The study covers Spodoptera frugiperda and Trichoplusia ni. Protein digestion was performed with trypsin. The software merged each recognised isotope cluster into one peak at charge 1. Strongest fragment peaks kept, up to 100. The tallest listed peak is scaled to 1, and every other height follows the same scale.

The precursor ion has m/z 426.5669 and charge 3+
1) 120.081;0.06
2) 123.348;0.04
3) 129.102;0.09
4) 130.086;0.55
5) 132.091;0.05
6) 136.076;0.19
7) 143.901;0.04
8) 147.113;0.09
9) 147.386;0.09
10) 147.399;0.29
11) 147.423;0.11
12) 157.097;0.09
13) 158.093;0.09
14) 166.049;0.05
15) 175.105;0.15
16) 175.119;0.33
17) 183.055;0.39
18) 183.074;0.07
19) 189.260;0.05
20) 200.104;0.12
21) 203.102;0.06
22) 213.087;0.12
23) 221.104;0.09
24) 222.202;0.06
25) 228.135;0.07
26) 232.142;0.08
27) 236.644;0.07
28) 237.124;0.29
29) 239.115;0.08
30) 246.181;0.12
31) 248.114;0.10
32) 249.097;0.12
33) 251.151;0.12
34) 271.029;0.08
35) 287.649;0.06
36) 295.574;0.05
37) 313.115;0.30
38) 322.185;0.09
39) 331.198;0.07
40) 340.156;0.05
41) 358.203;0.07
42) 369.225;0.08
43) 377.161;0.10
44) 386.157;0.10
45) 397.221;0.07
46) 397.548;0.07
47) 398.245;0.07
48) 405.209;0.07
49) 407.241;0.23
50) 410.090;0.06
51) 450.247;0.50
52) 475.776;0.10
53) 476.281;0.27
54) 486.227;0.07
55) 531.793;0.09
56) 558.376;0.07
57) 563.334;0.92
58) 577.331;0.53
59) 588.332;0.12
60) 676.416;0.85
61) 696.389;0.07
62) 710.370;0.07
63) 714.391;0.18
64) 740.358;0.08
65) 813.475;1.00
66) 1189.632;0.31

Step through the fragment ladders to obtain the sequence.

At charge 3+, a precursor m/z of 426.5669 gives a neutral mass of 1276.679 Da.

y ladder as read from the C-terminus, with water plus a proton (19.018) as the base:
y1 175.119: +156.101 = R
y2 322.185: +147.066 = F
y3 450.247: +128.062 = Q
y4 563.334: +113.087 = L/I
y5 676.416: +113.082 = L/I
y6 813.475: +137.059 = H
Last y -> MH+ (whole peptide): 464.21 = unidentified residues

That gives [gap 464.21]HLLQFR; these steps do not settle the rest. I and L are not distinguished.

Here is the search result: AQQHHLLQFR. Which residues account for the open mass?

464.21 = AQQH (calculated 464.213)
Its calculated mass is 1276.679 Da, and the precursor gives 1276.679.

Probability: 99%
Fragment assignments:
* 120.08 = immonium F
* 158.09 = y1-NH3
* 175.12 = y1
* 183.07 = b2-NH3
* 200.10 = b2
* 251.15 = int HL
* 322.19 = y2
* 407.24 = y6 2+
* 450.25 = y3
* 475.78 = y7 2+
* 563.33 = y4
* 676.42 = y5
* 813.48 = y6
* 1189.63 = y9-NH3